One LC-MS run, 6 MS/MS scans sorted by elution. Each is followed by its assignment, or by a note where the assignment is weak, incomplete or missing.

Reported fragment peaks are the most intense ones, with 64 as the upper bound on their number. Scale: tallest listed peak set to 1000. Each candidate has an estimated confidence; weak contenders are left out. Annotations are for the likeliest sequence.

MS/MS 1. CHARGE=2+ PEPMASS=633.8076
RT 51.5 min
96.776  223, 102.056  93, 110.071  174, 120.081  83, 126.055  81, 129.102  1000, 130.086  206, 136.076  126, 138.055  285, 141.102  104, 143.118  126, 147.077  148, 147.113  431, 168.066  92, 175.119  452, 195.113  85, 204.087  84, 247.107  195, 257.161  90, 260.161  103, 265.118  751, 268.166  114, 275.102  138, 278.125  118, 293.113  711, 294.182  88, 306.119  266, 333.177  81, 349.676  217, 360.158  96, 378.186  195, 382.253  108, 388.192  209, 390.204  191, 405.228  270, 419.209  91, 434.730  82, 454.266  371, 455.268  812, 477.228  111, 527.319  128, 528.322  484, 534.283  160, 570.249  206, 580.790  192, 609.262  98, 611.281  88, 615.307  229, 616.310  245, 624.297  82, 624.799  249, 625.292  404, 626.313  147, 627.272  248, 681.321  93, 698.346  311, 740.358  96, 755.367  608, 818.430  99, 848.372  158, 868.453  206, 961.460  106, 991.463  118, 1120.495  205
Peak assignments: 102.056 immonium E; 120.081 immonium F; 129.102 y(1)-H2O; 130.086 y(1)-NH3; 147.113 y(1); 333.177 y(3); 390.204 y(4); 477.228 y(5); 624.297 y(6); 624.799 prec-H2O²⁺; 625.292 prec-NH3²⁺; 681.321 y(7); 991.463 b(10); 1120.495 b(11)
Hits:
  RSVNEGFSGGEK: 0.95
Error: +0.5 ppm | Matched intensity: 24% | Bonds covered: 7 of 11 | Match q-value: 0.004 | Cleavage: one end was not made by the enzyme

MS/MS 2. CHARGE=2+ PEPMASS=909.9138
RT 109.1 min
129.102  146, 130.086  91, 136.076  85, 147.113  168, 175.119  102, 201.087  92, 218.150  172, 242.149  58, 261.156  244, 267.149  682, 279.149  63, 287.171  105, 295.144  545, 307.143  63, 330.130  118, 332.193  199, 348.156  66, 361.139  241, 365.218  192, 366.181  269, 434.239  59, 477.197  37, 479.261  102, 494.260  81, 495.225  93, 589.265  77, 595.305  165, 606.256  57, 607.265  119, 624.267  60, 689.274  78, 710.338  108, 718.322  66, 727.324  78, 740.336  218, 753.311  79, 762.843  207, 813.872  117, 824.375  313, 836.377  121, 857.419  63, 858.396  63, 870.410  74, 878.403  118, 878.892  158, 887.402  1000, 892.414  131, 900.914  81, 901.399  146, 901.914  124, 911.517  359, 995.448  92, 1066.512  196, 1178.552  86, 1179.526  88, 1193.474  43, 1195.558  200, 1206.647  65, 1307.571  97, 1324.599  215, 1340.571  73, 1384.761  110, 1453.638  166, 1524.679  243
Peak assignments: 129.102 y(1)-H2O; 130.086 y(1)-NH3; 147.113 y(1); 201.087 internal-AE; 267.149 a(2); 295.144 b(2); 330.130 internal-AEE; 348.156 internal-FAE; 366.181 b(3); 477.197 internal-FAEE; 494.260 y(4); 495.225 b(4); 606.256 b(5)-H2O; 624.267 b(5); 718.322 y(12)-H2O²⁺; 727.324 y(12)²⁺; 753.311 b(6); 762.843 y(13)²⁺; 824.375 y(7); 836.377 y(14)²⁺; 900.914 prec-H2O²⁺; 901.399 prec-NH3²⁺; 995.448 b(8); 1066.512 y(9); 1195.558 y(10); 1324.599 y(11); 1453.638 y(12); 1524.679 y(13)
Hits:
  FFAEEEKNE(+57.02)SGFAEK: 0.65

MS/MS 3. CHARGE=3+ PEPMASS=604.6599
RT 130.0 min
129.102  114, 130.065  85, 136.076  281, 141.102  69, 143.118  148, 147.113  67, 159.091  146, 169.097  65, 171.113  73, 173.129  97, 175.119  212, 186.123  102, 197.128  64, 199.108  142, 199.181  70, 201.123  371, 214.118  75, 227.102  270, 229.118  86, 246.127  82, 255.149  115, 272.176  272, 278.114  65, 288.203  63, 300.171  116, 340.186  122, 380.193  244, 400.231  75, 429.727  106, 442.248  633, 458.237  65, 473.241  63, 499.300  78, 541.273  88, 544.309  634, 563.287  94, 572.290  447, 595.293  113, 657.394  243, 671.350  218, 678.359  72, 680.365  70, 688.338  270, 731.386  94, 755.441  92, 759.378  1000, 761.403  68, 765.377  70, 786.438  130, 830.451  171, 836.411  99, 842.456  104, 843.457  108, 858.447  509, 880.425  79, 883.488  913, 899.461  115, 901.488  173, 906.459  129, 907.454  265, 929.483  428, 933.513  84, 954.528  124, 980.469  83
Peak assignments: no ion series assigned
Hits: no peptide assigned

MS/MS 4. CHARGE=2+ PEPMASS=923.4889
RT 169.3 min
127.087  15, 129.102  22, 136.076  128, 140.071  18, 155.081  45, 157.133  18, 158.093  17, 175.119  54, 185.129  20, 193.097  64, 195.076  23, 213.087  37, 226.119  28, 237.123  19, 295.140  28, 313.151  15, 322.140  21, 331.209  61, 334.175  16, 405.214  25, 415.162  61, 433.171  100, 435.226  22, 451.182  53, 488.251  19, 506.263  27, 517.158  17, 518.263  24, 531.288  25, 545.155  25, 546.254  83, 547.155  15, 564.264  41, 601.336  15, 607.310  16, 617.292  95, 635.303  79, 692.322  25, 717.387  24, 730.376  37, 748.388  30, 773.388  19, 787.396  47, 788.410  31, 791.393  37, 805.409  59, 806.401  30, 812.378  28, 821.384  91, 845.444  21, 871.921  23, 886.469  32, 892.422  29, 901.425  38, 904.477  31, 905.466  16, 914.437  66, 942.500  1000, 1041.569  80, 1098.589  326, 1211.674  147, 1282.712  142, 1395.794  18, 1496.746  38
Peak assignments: 127.087 internal-PG-CO; 136.076 immonium Y; 155.081 internal-PG; 157.133 internal-LA-CO; 158.093 y(1)-NH3; 175.119 y(1); 185.129 internal-LA; 226.119 internal-PGA; 313.151 internal-PGAS; 331.209 y(3); 433.171 b(3)-H2O; 451.182 b(3); 531.288 y(5); 546.254 b(4)-H2O; 564.264 b(4); 607.310 a(5); 617.292 b(5)-H2O; 635.303 b(5); 717.387 y(7); 730.376 b(6)-H2O; 748.388 b(6); 787.396 b(7)-H2O; 805.409 b(7); 845.444 y(9); 886.469 b(8)-H2O; 904.477 b(8); 942.500 y(10); 1041.569 y(11); 1098.589 y(12); 1211.674 y(13); 1282.712 y(14); 1395.794 y(15)
Hits:
  (+57.02)-ETYLALGVPGASVAEGVR: 0.20
  E(+57.02)TYLALGVPGASVAEGVR: 0.10

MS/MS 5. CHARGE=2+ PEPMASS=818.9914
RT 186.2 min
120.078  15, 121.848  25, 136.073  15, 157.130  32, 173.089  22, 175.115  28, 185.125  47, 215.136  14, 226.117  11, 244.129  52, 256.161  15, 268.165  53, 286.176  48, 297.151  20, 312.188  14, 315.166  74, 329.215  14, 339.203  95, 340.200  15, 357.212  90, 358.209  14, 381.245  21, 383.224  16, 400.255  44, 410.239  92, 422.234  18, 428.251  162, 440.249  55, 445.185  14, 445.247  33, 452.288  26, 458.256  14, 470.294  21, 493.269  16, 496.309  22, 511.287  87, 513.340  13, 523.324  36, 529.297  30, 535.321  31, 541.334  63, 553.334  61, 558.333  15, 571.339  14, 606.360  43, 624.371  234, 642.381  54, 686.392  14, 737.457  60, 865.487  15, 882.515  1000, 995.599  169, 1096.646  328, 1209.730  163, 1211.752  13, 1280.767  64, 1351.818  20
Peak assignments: no ion series assigned
Hits: no peptide assigned

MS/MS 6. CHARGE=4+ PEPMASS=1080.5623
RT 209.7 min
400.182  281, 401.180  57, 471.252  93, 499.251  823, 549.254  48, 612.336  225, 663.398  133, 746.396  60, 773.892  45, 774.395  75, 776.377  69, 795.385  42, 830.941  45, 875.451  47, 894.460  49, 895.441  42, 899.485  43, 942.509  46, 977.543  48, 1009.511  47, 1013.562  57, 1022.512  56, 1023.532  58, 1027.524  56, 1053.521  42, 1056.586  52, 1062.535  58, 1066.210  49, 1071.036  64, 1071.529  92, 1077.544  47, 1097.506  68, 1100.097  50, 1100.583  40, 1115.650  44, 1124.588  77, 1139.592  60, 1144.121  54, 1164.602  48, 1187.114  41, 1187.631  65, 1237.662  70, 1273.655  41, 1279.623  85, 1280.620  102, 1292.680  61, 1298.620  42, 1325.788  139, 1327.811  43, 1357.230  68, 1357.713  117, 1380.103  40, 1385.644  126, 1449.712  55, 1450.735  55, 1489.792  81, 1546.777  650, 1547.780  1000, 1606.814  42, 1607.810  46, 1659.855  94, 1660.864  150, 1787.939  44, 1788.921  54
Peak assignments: no ion series assigned
Hits: unassigned

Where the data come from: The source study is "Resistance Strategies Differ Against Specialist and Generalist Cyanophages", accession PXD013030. Recorded for this sample: organism: Synechococcus; treatment: cyanophage infection. The proteins had been digested by trypsin. Spectra were acquired by HCD fragmentation; the instrument was Q Exactive.